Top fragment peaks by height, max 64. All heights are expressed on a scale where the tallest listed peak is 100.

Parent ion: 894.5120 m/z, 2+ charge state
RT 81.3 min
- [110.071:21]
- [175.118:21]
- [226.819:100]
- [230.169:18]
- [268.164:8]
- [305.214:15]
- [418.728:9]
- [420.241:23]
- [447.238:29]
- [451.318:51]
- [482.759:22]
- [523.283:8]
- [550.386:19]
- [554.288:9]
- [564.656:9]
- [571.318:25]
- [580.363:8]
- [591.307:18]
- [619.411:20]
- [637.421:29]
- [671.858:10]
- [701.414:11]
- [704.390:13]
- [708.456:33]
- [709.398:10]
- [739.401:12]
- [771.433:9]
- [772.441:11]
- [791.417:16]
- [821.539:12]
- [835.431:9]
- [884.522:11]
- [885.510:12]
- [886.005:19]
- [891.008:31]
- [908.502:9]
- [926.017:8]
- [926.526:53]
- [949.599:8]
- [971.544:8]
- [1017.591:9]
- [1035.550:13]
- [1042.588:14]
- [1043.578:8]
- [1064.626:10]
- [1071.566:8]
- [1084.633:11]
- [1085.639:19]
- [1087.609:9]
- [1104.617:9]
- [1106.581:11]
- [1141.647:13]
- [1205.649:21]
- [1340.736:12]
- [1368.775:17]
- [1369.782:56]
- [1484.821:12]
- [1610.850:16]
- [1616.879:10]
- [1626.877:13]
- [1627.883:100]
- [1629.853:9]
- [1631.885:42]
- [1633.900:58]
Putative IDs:
- (+304.21)-DGNISLLSLPVAER - 99%
Theoretical neutral mass: 1787.0114 Da
Share of listed intensity explained: 19%
Order not fixed by the main ion series: G2-N3, P10-E13
Labelled peaks: {"y1": 175.118, "whole tag": 305.214, "b1": 420.241, "y5-NH3": 554.288, "y5": 571.318, "b3": 591.307, "b4": 704.390, "y7": 771.433, "b5": 791.417, "y8": 884.522, "p-H2O++": 885.510, "p-NH3++": 886.005, "b7": 1017.591, "y10": 1084.633, "b8-NH3": 1087.609, "b8": 1104.617, "y13": 1368.775}

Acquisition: Digestion: trypsin. Which instrument? Orbitrap Fusion Lumos.